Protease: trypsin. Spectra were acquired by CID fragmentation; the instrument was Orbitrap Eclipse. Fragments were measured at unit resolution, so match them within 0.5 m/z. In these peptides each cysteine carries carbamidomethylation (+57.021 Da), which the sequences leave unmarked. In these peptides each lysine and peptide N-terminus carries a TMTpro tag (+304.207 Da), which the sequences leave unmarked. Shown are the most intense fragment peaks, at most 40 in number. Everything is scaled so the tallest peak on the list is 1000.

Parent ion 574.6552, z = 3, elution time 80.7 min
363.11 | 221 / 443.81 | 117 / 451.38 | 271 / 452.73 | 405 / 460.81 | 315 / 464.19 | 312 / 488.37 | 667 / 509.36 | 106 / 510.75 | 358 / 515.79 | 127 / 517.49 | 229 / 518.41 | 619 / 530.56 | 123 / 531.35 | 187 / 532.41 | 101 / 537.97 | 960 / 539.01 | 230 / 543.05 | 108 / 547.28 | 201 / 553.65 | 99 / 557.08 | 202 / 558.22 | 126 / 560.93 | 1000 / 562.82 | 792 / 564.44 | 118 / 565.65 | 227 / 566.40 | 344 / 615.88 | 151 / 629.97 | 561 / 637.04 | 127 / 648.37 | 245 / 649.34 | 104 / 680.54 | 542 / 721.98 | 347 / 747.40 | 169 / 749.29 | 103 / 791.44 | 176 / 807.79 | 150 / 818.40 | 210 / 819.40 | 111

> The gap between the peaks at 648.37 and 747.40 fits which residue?
Between the peaks lies a gap of 99.03, matching valine (V), for which the residue mass is 99.07.

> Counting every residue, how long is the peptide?
13 residues long.

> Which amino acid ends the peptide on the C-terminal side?
Arginine, i.e. R.

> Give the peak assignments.
363.11 = y3 +TSR | 464.19 = y4 +T | 648.37 = y6 +AL | 747.40 = y7 +V | 818.40 = y8 +A | 791.44 = b4 | 488.37 = b6 2+ +IA | 537.97 = b7 2+ +V | 629.97 = b9 2+ +AL | 680.54 = b10 2+ +T | 564.44 = b8-H2O 2+ | 721.98 = b11-H2O 2+ | 819.40 = y8 M+1

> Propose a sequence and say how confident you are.
AWDNIAVALTTSR 0.99